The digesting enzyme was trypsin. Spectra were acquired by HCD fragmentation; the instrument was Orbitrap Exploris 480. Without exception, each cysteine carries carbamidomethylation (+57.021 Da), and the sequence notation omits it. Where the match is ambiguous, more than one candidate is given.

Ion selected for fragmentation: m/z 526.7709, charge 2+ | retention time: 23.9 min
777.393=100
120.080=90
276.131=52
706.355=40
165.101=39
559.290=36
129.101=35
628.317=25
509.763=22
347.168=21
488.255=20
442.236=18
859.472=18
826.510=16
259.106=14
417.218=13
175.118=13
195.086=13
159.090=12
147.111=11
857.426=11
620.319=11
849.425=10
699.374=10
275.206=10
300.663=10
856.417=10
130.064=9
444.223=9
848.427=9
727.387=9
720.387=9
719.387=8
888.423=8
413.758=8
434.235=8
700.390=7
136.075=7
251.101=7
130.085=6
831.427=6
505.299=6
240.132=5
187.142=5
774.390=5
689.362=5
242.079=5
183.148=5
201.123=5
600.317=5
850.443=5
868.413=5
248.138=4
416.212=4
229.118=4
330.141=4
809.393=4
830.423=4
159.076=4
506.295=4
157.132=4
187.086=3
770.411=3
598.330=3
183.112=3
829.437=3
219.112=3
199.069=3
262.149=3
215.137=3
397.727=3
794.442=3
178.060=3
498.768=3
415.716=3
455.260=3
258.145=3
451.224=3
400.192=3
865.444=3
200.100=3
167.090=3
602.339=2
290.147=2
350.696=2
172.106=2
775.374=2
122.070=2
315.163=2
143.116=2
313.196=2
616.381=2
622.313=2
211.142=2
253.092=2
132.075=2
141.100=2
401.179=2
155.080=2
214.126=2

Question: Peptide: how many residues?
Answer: 10 amino acid residues.

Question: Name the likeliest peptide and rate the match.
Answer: FQAFAAGQGR (prob. 90%)

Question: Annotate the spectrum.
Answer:
mz,ion
175.118,y1
417.218,y4
488.255,y5
559.290,y6
706.355,y7
777.393,y8
276.131,b2
347.168,b3
214.126,y2-H2O
400.192,y4-NH3
888.423,y9-NH3
259.106,b2-NH3
330.141,b3-NH3
248.138,a2
172.106,internal QA-CO
200.100,internal QA
219.112,internal AF
290.147,internal AFA
120.080,imm. F

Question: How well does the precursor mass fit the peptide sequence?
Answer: The deviation from the calculated m/z of 526.7672 is +6.9 ppm.

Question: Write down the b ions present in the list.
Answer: b2 and b3.

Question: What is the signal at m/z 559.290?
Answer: m/z: 559.290 | Ion: y6 | Description: the last 6 residues (AAGQGR), charge 1+

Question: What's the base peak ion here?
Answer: You are looking at y8 at m/z 777.393, which corresponds to the last 8 residues (AFAAGQGR), charge 1+.